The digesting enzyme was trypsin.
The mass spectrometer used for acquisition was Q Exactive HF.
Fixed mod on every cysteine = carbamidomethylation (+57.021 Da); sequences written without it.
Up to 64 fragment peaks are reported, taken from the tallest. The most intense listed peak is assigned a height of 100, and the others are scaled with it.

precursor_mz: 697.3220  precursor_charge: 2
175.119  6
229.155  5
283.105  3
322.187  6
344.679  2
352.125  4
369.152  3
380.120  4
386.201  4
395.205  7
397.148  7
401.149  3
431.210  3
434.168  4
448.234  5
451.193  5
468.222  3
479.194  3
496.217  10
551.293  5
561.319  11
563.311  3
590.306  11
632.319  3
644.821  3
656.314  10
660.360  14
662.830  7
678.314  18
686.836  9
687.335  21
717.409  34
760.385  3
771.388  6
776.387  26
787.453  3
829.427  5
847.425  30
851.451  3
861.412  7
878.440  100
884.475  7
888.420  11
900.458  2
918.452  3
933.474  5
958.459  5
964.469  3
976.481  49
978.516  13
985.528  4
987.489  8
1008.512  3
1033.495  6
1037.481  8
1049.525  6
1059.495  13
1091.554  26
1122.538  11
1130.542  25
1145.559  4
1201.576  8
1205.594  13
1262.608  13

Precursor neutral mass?
1392.629 Da [(m/z − 1.00728) × 2].

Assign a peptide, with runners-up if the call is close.
1. QAAM[Oxidation]EAWTQWR (firm, 99%)

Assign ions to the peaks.
y1 175.119, y4 590.306, y5 776.387, y6 847.425, y7-H2O 958.459, y9-CH4SO 1130.542, y10-CH4SO 1201.576, b4-NH3 401.149

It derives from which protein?
p97 protein (BN1205_055600, B9QIN9, Toxoplasma gondii), residues 199 to 209.

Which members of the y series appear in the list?
y1, y4, y5 and y6.

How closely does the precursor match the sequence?
m/z (calc) = 697.3195; error = +3.6 ppm.